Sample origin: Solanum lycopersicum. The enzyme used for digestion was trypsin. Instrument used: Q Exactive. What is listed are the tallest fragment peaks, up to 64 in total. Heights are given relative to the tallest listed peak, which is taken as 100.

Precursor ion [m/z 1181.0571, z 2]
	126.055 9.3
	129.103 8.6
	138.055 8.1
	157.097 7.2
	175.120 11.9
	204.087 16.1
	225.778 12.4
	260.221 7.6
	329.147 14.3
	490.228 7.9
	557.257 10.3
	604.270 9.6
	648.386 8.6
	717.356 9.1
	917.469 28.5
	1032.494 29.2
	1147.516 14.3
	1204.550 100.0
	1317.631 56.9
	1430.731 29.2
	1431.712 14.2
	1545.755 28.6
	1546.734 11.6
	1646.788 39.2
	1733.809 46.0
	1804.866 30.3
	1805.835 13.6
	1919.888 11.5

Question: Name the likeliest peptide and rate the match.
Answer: GVGDIDASTDILGDDSLLNDEAR
Estimated probability: 0.99

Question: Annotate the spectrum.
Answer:
* 129.103 = a2
* 157.097 = b2
* 175.120 = y1
* 329.147 = b4
* 490.228 = y4
* 557.257 = b6
* 604.270 = y5
* 717.356 = y6
* 917.469 = y8
* 1032.494 = y9
* 1147.516 = y10
* 1204.550 = y11
* 1317.631 = y12
* 1430.731 = y13
* 1545.755 = y14
* 1646.788 = y15
* 1733.809 = y16
* 1804.866 = y17
* 1919.888 = y18